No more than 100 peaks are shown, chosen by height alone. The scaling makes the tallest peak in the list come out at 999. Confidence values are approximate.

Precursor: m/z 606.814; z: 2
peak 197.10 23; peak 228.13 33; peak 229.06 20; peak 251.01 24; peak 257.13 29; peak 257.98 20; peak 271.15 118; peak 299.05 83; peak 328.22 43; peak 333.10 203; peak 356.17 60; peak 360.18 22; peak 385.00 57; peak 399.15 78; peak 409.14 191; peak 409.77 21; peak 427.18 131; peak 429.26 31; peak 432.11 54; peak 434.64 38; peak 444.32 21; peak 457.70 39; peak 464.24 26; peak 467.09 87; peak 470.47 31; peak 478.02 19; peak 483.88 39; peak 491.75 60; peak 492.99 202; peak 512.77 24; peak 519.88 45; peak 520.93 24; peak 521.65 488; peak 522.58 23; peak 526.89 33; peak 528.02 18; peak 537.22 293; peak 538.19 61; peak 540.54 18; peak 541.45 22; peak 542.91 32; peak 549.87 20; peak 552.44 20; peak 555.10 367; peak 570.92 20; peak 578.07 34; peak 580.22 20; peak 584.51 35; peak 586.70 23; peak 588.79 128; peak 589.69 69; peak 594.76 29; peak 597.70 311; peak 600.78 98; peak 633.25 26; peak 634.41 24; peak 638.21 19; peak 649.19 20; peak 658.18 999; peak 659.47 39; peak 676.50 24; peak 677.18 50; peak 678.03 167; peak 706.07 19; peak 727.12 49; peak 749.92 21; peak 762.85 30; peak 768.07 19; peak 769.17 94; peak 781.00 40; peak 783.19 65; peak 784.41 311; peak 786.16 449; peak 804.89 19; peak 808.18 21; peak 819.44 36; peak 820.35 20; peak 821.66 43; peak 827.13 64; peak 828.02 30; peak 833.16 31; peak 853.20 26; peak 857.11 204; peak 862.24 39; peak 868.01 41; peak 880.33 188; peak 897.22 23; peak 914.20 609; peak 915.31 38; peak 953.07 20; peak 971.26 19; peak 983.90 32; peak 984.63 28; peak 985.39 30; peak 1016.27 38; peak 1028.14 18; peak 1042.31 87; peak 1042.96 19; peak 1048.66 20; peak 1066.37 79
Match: GLGAGAQPEVGEK
Certainty: firm, 99%
Modifications: none
Intensity explained: 64%
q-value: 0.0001
Observed mass: 1211.613 Da
Stretches of unproven order: G1-L2, P8-E9, G11-E12
Peak annotations:
- 333.10: y3
- 432.11: y4
- 658.18: y6
- 786.16: y7
- 857.11: y8
- 914.20: y9
- 985.39: y10
- 492.99: y10 2+
- 1042.31: y11
- 521.65: y11 2+
- 228.13: b3
- 299.05: b4
- 356.17: b5
- 427.18: b6
- 555.10: b7
- 880.33: b10
- 1066.37: b12
- 769.17: y7-NH3
- 409.14: b6-H2O
- 537.22: b7-H2O
- 862.24: b10-H2O
- 271.15: a4
- 597.70: precursor-H2O 2+
- 915.31: y9 M+1

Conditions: Proteins were digested with trypsin. Spectra from Orbitrap Fusion Lumos, fragmentation method CID. Fragment masses are of low resolution, good to about 0.5 m/z.